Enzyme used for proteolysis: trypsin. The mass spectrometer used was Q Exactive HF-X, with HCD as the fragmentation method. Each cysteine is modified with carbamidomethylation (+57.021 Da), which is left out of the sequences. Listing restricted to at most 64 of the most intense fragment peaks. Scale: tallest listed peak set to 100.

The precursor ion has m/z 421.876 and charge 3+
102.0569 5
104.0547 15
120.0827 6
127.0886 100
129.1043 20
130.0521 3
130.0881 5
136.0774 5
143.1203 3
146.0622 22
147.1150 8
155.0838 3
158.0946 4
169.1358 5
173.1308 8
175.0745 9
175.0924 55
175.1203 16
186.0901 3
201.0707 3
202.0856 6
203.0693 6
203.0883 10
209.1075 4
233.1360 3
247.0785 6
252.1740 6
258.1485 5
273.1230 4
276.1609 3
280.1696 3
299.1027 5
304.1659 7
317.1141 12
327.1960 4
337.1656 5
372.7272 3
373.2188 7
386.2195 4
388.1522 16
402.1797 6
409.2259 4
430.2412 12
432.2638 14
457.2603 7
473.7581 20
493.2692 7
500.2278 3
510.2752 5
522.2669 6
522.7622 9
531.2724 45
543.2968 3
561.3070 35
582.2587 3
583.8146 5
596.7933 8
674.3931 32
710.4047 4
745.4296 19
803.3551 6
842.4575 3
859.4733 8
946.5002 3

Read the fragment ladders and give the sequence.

In neutral form, the 3+ precursor at m/z 421.876 has a mass of 1262.606 Da.

The y series goes from the C-terminus, and its starting value is water plus a proton (19.018):
y1 175.1203: +156.1025 = R
y2 304.1659: +129.0456 = E
y3 432.2638: +128.0979 = K
y4 561.3070: +129.0432 = E
y5 674.3931: +113.0861 = L/I
y6 745.4296: +71.0365 = A
y7 859.4733: +114.0437 = N
y8 946.5002: +87.0269 = S
From the end of the y ladder to the whole peptide (MH+): 317.11 = perhaps M + W (order unknown)

Result: [317.11]SNALEKER, incomplete where a mass is shown. L is written for L/I.

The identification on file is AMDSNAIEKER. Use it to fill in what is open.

317.11 = AMD (calculated 317.105)
Total: 1262.593 Da calculated, 1262.606 Da from the precursor.

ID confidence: 0.99
Ions assigned: 175.1203 is y1 | 304.1659 is y2 | 432.2638 is y3 | 561.3070 is y4 | 674.3931 is y5 | 745.4296 is y6 | 373.2188 is y6++ | 859.4733 is y7 | 430.2412 is y7++ | 946.5002 is y8 | 473.7581 is y8++ | 531.2724 is y9++ | 596.7933 is y10++ | 203.0883 is b2 | 158.0946 is y1-NH3 | 543.2968 is y4-H2O | 522.2669 is y9-H2O++ | 522.7622 is y9-NH3++ | 175.0924 is a2 | 175.0745 is internal DS-CO | 186.0901 is internal NA | 202.0856 is internal SN | 203.0693 is internal DS | 247.0785 is internal MD | 258.1485 is internal EK | 273.1230 is internal SNA | 299.1027 is internal DSN-H2O | 317.1141 is internal DSN | 388.1522 is internal DSNA | 102.0569 is immonium E | 104.0547 is immonium M